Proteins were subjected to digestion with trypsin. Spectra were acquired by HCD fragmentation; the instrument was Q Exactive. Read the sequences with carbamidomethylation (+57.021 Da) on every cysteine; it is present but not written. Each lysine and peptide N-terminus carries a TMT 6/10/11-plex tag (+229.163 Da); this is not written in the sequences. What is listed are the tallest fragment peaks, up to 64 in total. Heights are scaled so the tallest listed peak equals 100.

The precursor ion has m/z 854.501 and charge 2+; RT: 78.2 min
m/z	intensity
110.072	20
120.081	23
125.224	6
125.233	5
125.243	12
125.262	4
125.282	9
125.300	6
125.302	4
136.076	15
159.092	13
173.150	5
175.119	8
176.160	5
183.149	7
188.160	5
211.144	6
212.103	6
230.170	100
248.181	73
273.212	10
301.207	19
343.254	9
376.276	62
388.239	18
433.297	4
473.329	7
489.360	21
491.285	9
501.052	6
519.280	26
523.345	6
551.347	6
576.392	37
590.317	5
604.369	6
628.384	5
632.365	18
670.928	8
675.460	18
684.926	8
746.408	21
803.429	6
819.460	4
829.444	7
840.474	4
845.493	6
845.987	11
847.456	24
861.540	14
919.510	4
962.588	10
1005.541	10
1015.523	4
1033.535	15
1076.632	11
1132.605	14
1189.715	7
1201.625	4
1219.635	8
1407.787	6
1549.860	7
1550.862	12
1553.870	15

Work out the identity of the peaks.
cleaved tag = 230.170; y1+ = 376.276; y3+ = 576.392; b3+ = 519.280; b6+ = 847.456; y2+ = 489.360; b5+ = 746.408; b1+ = 301.207; b2+ = 388.239; b4+ = 632.365; y4+ = 675.460; b7+ = 1033.535; b8+ = 1132.605; y5+ = 861.540; immonium W = 159.092; y7+ = 1076.632; precursor-NH3++ = 845.987; a7+ = 1005.541; a1+ = 273.212; y6+ = 962.588; a3+ = 491.285; b9+ = 1219.635; b6-H2O+ = 829.444; y8+ = 1189.715; y10+ = 1407.787; precursor-H2O++ = 845.493; a4+ = 604.369; b7-H2O+ = 1015.523; a6+ = 819.460; b9-H2O+ = 1201.625

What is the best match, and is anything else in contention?
1) ASMLNTWVSLK [99%]

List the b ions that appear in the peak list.
b1, b2, b3, b4, b5, b6, b7, b8 and b9.

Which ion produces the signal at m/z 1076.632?
The peak at m/z 1076.632 belongs to y7+, i.e. the last 7 residues (NTWVSLK), charge 1+.

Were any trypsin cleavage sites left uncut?
No.

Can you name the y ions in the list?
y1, y2, y3, y4, y5, y6, y7, y8 and y10.